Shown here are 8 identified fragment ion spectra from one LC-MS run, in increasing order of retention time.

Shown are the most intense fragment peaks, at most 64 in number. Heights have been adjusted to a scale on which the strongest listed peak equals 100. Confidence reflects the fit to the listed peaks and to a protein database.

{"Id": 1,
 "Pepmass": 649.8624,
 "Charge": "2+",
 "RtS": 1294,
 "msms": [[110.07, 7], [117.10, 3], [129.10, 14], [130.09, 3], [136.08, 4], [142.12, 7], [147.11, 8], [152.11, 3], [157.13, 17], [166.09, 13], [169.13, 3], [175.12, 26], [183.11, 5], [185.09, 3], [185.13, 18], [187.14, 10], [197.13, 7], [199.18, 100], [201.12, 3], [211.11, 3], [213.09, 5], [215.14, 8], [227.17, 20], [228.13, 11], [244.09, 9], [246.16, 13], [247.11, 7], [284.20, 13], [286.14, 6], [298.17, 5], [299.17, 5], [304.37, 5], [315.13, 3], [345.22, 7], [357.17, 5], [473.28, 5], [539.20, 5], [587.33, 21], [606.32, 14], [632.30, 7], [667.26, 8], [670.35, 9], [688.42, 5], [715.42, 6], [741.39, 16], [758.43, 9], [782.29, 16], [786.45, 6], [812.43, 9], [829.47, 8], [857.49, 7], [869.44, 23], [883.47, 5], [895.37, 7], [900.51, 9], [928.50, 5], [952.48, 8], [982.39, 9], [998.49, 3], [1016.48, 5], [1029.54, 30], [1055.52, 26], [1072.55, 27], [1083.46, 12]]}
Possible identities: {"LIGDAAK(carb)NQVAR": "90%"}
Modified residues: carbamylation on K7 | Chemical formula: C54H95N19O18 | Mass error: -0.0 ppm | Explained intensity: 46% | Backbone bonds with an ion: 9 of 11 | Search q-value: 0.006
Identified fragments: y1 175.12, a2 199.18, b2 227.17, int QV 228.13, int GDA 244.09, y2 246.16, b3 284.20, int IGD 286.14, int QVA 299.17, int GDAA 315.13, y3 345.22, int IGDA 357.17, y4 473.28, y5 587.33, y6 758.43, y7 829.47, y8-NH3 883.47, y10-NH3 1055.52, y10 1072.55

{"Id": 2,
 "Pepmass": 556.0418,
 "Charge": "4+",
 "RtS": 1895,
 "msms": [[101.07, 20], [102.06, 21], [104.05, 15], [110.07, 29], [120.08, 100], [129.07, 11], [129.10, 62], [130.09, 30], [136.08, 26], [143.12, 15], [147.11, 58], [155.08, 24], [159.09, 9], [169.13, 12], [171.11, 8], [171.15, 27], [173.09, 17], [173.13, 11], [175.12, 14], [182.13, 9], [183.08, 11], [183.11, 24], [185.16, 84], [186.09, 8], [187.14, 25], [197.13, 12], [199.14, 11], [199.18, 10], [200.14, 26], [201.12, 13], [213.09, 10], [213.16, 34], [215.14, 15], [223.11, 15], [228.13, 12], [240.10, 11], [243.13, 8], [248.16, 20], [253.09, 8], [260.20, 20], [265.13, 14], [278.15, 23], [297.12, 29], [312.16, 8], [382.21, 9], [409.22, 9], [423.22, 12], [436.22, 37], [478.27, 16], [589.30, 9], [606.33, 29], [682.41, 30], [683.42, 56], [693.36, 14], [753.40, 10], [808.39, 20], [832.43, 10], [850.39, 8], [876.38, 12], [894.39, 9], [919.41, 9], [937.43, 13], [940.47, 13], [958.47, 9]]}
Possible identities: {"IVPDKTNSTITIEDSGIGMTK as its M+1 isotope": "90%"}
Modified residues: none | Chemical formula: C94H162N24O35S | Explained intensity: 36% | Backbone bonds with an ion: 8 of 20 | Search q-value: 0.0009
Identified fragments: Imm-E 102.06, Imm-M 104.05, y1-H2O 129.10, y1-NH3 130.09, y1 147.11, a2 185.16, b2 213.16, int GIG 228.13, y2 248.16, int VPD 312.16, y4 436.22, y6-NH3 589.30, y6 606.33, y7 693.36, y8 808.39, y9-H2O 919.41, y9 937.43

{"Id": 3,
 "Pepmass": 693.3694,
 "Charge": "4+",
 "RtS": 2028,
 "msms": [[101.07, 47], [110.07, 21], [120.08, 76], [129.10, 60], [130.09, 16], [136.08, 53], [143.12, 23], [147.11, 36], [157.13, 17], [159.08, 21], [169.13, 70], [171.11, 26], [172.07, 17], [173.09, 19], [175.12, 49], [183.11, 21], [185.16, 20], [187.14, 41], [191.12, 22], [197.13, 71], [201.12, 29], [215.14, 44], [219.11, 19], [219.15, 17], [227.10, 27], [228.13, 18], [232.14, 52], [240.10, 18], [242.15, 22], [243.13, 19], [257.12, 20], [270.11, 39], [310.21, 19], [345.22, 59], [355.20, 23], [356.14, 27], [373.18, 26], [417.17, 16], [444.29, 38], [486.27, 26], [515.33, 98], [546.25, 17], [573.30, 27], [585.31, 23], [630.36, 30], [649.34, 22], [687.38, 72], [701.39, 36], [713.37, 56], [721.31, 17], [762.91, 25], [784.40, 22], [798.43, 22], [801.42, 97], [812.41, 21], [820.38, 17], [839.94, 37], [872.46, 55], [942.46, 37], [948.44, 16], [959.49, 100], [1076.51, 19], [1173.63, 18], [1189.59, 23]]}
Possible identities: {"RTDISKPEEIQQVATISANGDAVIGR as its M+2 isotope": "99%"}
Modified residues: none | Chemical formula: C116H198N36O42 | Explained intensity: 70% | Backbone bonds with an ion: 19 of 25 | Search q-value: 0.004
Identified fragments: Imm-Q 101.07, int VA-CO 143.12, int SA 159.08, int VA 171.11, int NG 172.07, int AT 173.09, y1 175.12, int IS-H2O 183.11, int TI-CO 187.14, int TI-H2O 197.13, int IS 201.12, int TI 215.14, int PE 227.10, int QV 228.13, y2 232.14, int IQ 242.15, int EI 243.13, int QQ 257.12, y3 345.22, int KPE 355.20, int PEE 356.14, b3 373.18, y4 444.29, b4 486.27, y5 515.33, b5 573.30, b10++ 585.31, y6 630.36, b11++ 649.34, y7 687.38, b6 701.39, b12++ 713.37, b13++ 762.91, y8-NH3 784.40, b14++ 798.43, y8 801.42, b15-H2O++ 839.94, y9 872.46, y10-NH3 942.46, y10 959.49, y12 1173.63

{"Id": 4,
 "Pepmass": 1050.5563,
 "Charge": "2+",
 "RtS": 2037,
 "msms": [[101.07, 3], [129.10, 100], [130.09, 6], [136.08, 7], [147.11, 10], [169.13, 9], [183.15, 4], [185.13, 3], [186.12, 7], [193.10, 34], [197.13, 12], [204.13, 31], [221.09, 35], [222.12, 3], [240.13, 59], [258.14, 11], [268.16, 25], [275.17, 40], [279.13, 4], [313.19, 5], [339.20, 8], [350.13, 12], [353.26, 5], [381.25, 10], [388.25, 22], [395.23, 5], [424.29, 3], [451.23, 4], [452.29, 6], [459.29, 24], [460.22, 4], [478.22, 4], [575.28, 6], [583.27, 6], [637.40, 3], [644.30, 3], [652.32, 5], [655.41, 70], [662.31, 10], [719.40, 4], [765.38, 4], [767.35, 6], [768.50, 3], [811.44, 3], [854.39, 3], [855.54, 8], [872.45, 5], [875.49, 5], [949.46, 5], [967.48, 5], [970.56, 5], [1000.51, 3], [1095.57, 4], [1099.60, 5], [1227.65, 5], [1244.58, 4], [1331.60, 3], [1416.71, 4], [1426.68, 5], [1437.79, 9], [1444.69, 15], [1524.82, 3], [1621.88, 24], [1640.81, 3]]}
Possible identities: {"GYEKPSPIQEDSIPVALAGK as its M+1 isotope": "99%"}
Modified residues: none | Chemical formula: C94H151N23O31 | Explained intensity: 84% | Backbone bonds with an ion: 16 of 19 | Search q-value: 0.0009
Identified fragments: Imm-Q 101.07, y1-H2O 129.10, y1-NH3 130.09, Imm-Y 136.08, y1 147.11, int PV-CO 169.13, int AL 185.13, y2-H2O 186.12, a2 193.10, int PV 197.13, y2 204.13, b2 221.09, y3-NH3 258.14, int PVA 268.16, y3 275.17, int KPS 313.19, int PIQ 339.20, b3 350.13, int IPVA 381.25, y4 388.25, int PSPI 395.23, int PVALA 452.29, y5 459.29, b4-H2O 460.22, b4 478.22, b5 575.28, int PIQED 583.27, b6-H2O 644.30, y7 655.41, b6 662.31, y14++ 719.40, y8 768.50, y16++ 811.44, b8 872.45, y17++ 875.49, y10 970.56, b9 1000.51, y11 1099.60, y12 1227.65, b11 1244.58, b12 1331.60, a13 1416.71, b13-H2O 1426.68, y14 1437.79, b13 1444.69, y15 1524.82, y16 1621.88, b15 1640.81

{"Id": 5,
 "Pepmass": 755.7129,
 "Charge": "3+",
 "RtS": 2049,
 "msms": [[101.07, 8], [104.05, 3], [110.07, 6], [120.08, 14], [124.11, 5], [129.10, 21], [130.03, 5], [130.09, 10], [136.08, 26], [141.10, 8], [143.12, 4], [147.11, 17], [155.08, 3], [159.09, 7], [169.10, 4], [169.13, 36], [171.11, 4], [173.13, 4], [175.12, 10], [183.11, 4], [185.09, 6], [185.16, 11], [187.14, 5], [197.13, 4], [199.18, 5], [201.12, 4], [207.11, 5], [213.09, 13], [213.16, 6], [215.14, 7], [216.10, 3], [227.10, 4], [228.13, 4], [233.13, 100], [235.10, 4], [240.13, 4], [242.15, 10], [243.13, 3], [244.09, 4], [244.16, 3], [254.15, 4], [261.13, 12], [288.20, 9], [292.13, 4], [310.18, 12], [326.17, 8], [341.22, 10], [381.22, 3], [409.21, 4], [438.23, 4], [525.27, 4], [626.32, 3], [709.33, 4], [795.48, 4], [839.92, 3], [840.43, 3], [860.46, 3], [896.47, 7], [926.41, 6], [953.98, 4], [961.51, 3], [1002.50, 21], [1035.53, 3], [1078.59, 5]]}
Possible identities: {"M(ox)IPDLTVIRPADGNETSGAYK as its M+1 isotope": "99%"}
Modified residues: oxidation on M1 | Chemical formula: C97H158N26O34S | Explained intensity: 65% | Backbone bonds with an ion: 11 of 20 | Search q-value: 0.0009
Identified fragments: Imm-M 104.05, y1-H2O 129.10, y1-NH3 130.09, Imm-Y 136.08, int PA-CO 141.10, y1 147.11, int PA 169.10, int TV-CO 173.13, int TV-H2O 183.11, int PD-CO 185.09, int VI-CO 185.16, int LT-CO 187.14, b2-CH4SO 197.13, int TV 201.12, int PD 213.09, int VI 213.16, int LT 215.14, int SGA 216.10, a2 233.13, int NE 244.09, b2 261.13, int GAY 292.13, y2 310.18, int IPD 326.17, y3 381.22, b4-CH4SO 409.21, y4 438.23, y5 525.27, y6 626.32, y16++ 839.92, y17++ 896.47, y9 926.41, y18++ 953.98, y19++ 1002.50

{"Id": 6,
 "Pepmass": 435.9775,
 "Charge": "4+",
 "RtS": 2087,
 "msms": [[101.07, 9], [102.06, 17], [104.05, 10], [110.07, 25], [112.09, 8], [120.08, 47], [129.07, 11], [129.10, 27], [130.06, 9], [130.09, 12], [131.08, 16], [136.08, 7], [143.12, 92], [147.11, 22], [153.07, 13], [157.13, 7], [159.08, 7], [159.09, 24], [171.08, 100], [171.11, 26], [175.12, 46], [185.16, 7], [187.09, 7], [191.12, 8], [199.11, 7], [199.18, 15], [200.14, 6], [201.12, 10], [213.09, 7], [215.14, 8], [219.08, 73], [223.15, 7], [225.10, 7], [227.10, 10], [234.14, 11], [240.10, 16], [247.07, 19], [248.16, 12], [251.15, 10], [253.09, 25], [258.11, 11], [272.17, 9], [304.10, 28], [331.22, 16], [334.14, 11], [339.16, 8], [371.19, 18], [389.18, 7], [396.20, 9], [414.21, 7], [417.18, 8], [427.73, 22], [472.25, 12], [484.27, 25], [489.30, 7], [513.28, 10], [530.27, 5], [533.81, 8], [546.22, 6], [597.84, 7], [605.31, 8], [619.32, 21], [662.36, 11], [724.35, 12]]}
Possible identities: {"DMGIEQVLIGHSERR as its M+1 isotope": "99%"}
Modified residues: none | Chemical formula: C72H122N24O24S | Explained intensity: 35% | Backbone bonds with an ion: 10 of 14 | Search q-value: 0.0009
Identified fragments: Imm-Q 101.07, Imm-E 102.06, Imm-M 104.05, Imm-H 110.07, Imm-R-NH3 112.09, y1 175.12, a2 219.08, b2 247.07, b3 304.10, y2 331.22, y6++ 371.19, a4 389.18, b4 417.18, y7++ 427.73, y8++ 484.27, y4-NH3 530.27, y9++ 533.81, b5 546.22, y10++ 597.84, y11++ 662.36, y6-NH3 724.35

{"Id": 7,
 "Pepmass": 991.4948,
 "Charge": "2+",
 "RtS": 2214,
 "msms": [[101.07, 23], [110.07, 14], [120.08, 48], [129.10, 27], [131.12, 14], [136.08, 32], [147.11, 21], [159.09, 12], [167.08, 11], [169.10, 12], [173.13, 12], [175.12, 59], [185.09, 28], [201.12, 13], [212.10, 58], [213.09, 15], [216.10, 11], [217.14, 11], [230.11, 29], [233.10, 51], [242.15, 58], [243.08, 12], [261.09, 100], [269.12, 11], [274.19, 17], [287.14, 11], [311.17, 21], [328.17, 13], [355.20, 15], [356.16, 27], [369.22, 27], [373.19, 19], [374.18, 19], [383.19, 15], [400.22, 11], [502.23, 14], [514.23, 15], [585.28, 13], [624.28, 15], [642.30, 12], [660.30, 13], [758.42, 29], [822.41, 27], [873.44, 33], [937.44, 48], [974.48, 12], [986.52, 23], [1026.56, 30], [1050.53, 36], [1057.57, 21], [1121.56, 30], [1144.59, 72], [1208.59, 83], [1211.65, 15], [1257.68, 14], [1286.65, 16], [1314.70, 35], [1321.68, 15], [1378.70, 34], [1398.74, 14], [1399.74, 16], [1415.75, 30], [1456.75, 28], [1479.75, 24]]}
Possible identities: {"EMIQTGISAIDTM(ox)NSVVR as its M+1 isotope": "99%"}
Modified residues: oxidation on M13 | Chemical formula: C81H141N23O30S2 | Explained intensity: 58% | Backbone bonds with an ion: 12 of 17 | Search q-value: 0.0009
Identified fragments: Imm-Q 101.07, y1 175.12, a2 233.10, b2-H2O 243.08, b2 261.09, int QTG-H2O 269.12, y2 274.19, int QTG 287.14, b3-H2O 356.16, int MIQ 373.19, b3 374.18, int IQTG 400.22, b4 502.23, b5-H2O 585.28, b6 660.30, y7-CH4SO 758.42, y7 822.41, y8-CH4SO 873.44, y8 937.44, y9-CH4SO 986.52, y9 1050.53, y10-CH4SO 1057.57, y10 1121.56, y11-CH4SO 1144.59, y11 1208.59, y12-CH4SO 1257.68, y13-CH4SO 1314.70, y12 1321.68, y13 1378.70, y14-CH4SO 1415.75, y14 1479.75

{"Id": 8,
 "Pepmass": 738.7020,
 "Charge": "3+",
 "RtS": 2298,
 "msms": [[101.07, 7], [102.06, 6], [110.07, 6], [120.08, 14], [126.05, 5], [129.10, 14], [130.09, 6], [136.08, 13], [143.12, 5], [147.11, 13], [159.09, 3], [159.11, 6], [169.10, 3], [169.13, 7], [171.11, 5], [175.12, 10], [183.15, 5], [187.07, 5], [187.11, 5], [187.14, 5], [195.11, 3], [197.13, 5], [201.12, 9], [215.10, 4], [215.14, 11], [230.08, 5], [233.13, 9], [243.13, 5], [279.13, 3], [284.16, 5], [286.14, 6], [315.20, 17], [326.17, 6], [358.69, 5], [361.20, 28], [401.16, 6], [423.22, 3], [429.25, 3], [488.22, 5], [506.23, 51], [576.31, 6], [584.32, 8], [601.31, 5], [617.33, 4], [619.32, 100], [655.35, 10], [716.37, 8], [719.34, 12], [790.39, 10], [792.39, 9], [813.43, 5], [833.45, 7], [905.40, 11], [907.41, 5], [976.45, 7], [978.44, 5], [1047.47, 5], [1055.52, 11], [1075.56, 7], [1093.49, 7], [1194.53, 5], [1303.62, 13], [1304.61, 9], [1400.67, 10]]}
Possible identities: {"RSFDIPPPPIDADSEFNPAK as its M+1 isotope": "99%"}
Modified residues: none | Chemical formula: C100H149N25O32 | Explained intensity: 55% | Backbone bonds with an ion: 12 of 19 | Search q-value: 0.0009
Identified fragments: Imm-E 102.06, Imm-F 120.08, y1-H2O 129.10, y1-NH3 130.09, y1 147.11, int PA 169.10, int DA 187.07, int PP 195.11, y2-NH3 201.12, y3 315.20, int DIP 326.17, b6++ 358.69, int DIPP 423.22, y4 429.25, b4-H2O 488.22, b4 506.23, y5 576.31, b5-H2O 601.31, int PPPPID 617.33, b5 619.32, b6 716.37, y7 792.39, b7 813.43, y8 907.41, y10 1093.49, y12 1303.62, y13 1400.67

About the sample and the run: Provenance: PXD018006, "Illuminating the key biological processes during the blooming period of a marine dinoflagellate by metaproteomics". organism=Prorocentrum donghaiense. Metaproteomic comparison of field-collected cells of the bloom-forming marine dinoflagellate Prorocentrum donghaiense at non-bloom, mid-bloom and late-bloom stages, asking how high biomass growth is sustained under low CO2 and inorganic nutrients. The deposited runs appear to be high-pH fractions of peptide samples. Experimental condition: material: cells (field phytoplankton); setting: coastal sea, dinoflagellate bloom area; extract: tryptic peptides, high-pH reversed-phase fraction. The peptides come from proteins digested with trypsin. The mass spectrometer used was Q Exactive HF, with HCD as the fragmentation method.